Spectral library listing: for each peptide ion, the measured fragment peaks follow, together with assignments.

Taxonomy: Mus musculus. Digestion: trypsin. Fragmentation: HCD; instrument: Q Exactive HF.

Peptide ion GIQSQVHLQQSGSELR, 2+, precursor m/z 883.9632
1. 101.071  8 (Imm-Q)
2. 110.072  4 (Imm-H)
3. 129.102  8
4. 131.070  4
5. 143.118  19 (a2)
6. 147.113  5
7. 157.134  4
8. 160.043  6
9. 171.113  17 (b2)
10. 175.119  10 (y1)
11. 176.020  8
12. 178.053  20
13. 194.030  3
14. 203.019  4
15. 210.025  25
16. 212.041  9
17. 216.098  3 (QS internal)
18. 260.040  5
19. 286.138  4
20. 288.203  12 (y2)
21. 294.136  4
22. 299.171  11 (b3)
23. 310.058  3
24. 344.157  3 (QSQ internal)
25. 386.204  5 (b4)
26. 401.065  4
27. 412.752  3
28. 413.254  4
29. 455.248  5
30. 472.289  7
31. 514.264  4 (b5)
32. 555.276  4
33. 561.299  6 (y5)
34. 577.798  6 (y10^2)
35. 613.329  6 (b6)
36. 623.352  16
37. 640.330  19
38. 648.330  11 (y6)
39. 672.404  6
40. 682.851  6 (y12-NH3^2)
41. 683.350  8 (y12-NH3^2 isotope)
42. 722.399  4 (a7)
43. 734.879  6 (y13^2)
44. 750.391  11 (b7)
45. 776.389  12 (y7)
46. 790.398  5 (y14-NH3^2)
47. 794.444  5
48. 798.911  4 (y14^2)
49. 835.484  4 (a8)
50. 842.509  100
51. 863.474  10 (b8)
52. 871.489  11
53. 874.954  4 (prec-H2O^2)
54. 875.452  9 (prec-NH3^2)
55. 904.448  22 (y8)
56. 923.477  4
57. 985.535  5
58. 991.537  5 (b9)
59. 1017.532  20 (y9)
60. 1109.546  7
61. 1154.593  33 (y10)
62. 1253.662  11 (y11)
63. 1381.692  4
64. 1468.752  5 (y13)
Match probability: 0.99